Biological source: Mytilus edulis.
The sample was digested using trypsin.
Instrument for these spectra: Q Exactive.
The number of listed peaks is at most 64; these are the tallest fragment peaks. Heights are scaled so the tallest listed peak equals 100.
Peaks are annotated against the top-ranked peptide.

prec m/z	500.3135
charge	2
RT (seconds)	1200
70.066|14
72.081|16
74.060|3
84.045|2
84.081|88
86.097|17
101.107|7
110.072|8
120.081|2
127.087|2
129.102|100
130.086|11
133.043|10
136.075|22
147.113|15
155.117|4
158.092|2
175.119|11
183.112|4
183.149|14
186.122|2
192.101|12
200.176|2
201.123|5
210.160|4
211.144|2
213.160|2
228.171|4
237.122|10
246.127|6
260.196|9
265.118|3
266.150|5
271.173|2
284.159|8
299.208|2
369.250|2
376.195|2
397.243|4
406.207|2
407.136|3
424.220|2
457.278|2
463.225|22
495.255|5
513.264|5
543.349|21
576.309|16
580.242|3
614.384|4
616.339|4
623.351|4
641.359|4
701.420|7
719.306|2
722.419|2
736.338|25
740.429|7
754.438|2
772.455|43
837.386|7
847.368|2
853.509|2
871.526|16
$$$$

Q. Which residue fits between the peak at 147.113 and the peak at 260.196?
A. The spacing of 113.083 matches leucine or isoleucine (L/I), whose residue mass is 113.084.

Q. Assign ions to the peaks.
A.
70.066: imm(P)
72.081: imm(V)
84.081: imm(K-NH3)
86.097: imm(L/I)
101.107: a1
129.102: y1-H2O
130.086: y1-NH3
147.113: y1
200.176: a2
210.160: b2-H2O
211.144: b2-NH3
228.171: b2
260.196: y2
266.150: internal-PSV-H2O
284.159: internal-PSV
299.208: b3
397.243: internal-PSVI
457.278: b5
543.349: y5
614.384: y6
623.351: b7-H2O
641.359: b7
701.420: y7
722.419: b8-H2O
740.429: b8
754.438: y8-H2O
772.455: y8
853.509: b9
871.526: y9

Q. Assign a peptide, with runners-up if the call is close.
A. KVASAPSVIK
Estimated confidence: firm, 99%
Another precursor seems to contribute: YTC[Carbamidomethyl]ISSNR (2+), giving y1 175.119, b2 265.118, y3 376.195, y4 463.225, y5 576.309, y6 736.338, y7 837.386